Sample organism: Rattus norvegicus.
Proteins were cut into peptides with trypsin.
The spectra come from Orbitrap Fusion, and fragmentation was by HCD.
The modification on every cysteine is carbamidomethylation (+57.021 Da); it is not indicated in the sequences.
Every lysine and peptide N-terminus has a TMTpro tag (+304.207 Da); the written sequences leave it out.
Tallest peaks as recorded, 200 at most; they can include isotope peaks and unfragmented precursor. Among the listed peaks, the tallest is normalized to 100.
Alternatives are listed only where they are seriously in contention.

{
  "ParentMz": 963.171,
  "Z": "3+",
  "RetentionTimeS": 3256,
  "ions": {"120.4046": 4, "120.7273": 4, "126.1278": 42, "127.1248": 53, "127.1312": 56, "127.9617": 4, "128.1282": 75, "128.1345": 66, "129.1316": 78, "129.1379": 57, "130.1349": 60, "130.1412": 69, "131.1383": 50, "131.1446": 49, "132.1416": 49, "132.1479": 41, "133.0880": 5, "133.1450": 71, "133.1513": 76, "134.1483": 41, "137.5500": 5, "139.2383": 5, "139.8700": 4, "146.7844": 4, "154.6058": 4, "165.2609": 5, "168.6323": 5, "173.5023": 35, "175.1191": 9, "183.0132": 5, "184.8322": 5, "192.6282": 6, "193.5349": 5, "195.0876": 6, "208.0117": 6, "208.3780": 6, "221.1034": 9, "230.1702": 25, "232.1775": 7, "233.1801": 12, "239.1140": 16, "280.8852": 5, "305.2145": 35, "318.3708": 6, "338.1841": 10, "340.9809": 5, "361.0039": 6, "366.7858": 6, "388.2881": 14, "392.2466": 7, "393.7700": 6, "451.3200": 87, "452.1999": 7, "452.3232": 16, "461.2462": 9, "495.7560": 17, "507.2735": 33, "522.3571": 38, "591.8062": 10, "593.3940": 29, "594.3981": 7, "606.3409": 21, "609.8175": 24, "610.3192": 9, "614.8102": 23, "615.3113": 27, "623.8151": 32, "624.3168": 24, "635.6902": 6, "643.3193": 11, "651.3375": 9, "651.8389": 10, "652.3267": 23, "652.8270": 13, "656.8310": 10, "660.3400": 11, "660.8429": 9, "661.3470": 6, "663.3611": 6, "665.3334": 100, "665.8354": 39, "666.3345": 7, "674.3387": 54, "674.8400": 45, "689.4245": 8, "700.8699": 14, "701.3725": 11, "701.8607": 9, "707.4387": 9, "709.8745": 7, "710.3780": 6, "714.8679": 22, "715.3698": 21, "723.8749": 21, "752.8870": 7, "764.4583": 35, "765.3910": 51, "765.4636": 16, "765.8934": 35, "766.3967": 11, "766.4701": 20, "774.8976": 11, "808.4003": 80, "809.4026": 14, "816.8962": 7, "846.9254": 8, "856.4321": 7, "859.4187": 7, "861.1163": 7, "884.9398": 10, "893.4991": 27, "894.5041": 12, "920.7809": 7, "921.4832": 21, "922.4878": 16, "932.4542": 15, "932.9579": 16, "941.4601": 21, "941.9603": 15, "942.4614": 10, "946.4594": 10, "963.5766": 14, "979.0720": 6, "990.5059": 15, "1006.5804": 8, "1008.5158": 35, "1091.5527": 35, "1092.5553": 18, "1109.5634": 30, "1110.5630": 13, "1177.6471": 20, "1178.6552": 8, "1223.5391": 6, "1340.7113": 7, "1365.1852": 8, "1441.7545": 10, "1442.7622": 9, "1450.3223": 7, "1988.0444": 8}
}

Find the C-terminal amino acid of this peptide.
Lysine, written K.

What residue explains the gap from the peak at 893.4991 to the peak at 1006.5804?
The gap equals 113.0813 and corresponds to leucine or isoleucine (L/I), which has a residue mass of 113.0841.

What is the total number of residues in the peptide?
Its length is 22 residues.

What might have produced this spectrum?
SDVSDISTHTVTYGNIEGNAAK
Est. probability: 0.99

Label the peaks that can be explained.
b10-H2O^2 665.33; y1 451.32; b5 808.40; reporter 129.13; reporter 133.15; reporter 128.13; reporter 133.15; reporter 130.14; reporter 128.13; reporter 130.13; reporter 129.14; reporter 127.13; b10^2 674.34; reporter 127.12; b12-H2O^2 765.39; reporter 131.14; reporter 132.14; reporter 131.14; b10^2+i 674.84; reporter 126.13; reporter 132.15; reporter 134.15; b10-H2O^2+i 665.84; y2 522.36; b7 1008.52; b8-H2O 1091.55; y5 764.46; b12-H2O^2+i 765.89; intact tag 305.21; b2 507.27; b9^2 623.82; b8 1109.56; y3 593.39; b9-H2O^2+i 615.31; y6 893.50; b9^2+i 624.32; b9-H2O^2 614.81; b11-H2O^2 714.87; b11-H2O^2+i 715.37; b3 606.34; b11^2 723.87; b6 921.48; b15^2 941.46; y9 1177.65; b8-H2O+i 1092.56; y1+i 452.32; y5+i 765.46; TH internal 239.11; b15-H2O^2+i 932.96; b6+i 922.49; b15-H2O^2 932.45; b7-H2O 990.51; b15^2+i 941.96; b5+i 809.40; b8+i 1110.56; y6+i 894.50; b12-H2O^2+2i 766.40; HTV internal 338.18; y11 1441.75; b15^2+2i 942.46; y4 707.44; y11+i 1442.76; TH-H2O internal 221.10; y9+i 1178.66; b13-H2O^2 846.93; y4-H2O 689.42; y7 1006.58; y10 1340.71; b1 392.25; b10-H2O^2+2i 666.33; y3+i 594.40

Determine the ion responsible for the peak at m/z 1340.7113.
m/z 1340.7113 = y10; the last 10 residues (YGNIEGNAAK), charge 1+.